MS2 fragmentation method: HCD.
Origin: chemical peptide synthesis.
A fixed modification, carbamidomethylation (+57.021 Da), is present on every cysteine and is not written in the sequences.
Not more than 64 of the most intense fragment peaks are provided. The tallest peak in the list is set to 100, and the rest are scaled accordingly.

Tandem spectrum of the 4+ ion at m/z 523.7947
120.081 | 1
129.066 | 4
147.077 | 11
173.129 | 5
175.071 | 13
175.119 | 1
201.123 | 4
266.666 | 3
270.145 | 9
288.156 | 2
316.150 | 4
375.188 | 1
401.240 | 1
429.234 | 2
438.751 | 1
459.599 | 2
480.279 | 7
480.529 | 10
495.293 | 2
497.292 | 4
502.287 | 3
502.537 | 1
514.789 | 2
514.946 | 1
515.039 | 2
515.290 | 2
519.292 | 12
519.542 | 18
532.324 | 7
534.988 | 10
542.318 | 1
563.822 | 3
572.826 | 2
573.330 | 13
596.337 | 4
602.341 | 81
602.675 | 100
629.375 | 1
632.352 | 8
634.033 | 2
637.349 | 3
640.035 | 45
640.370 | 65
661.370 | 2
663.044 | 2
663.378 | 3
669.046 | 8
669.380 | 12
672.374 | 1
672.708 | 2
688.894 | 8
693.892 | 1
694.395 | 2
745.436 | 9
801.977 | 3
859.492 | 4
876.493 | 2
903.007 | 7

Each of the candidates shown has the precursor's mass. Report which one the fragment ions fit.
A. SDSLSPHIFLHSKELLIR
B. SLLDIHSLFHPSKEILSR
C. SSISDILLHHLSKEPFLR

Answer: C

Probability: 0.99
What each peak is: 175.119 -> y1, 532.324 -> y4, 266.666 -> y4^2+, 661.370 -> y5, 876.493 -> y7, 438.751 -> y7^2+, 495.293 -> y8^2+, 563.822 -> y9^2+, 632.352 -> y10^2+, 688.894 -> y11^2+, 459.599 -> y11^3+, 745.436 -> y12^2+, 497.292 -> y12^3+, 801.977 -> y13^2+, 534.988 -> y13^3+, 859.492 -> y14^2+, 573.330 -> y14^3+, 903.007 -> y15^2+, 602.341 -> y15^3+, 640.035 -> y16^3+, 480.279 -> y16^4+, 669.046 -> y17^3+, 175.071 -> b2, 288.156 -> b3, 375.188 -> b4, 270.145 -> b3-18, 147.077 -> a2, 519.292 -> p-18^4+, 519.542 -> p-17^4+, 173.129 -> int SI-28, 201.123 -> int SI, 316.150 -> int ISD, 429.234 -> int ISDI, 120.081 -> Imm-F, 480.529 -> y16^4+ isotope, 602.675 -> y15^3+ isotope, 640.370 -> y16^3+ isotope, 669.380 -> y17^3+ isotope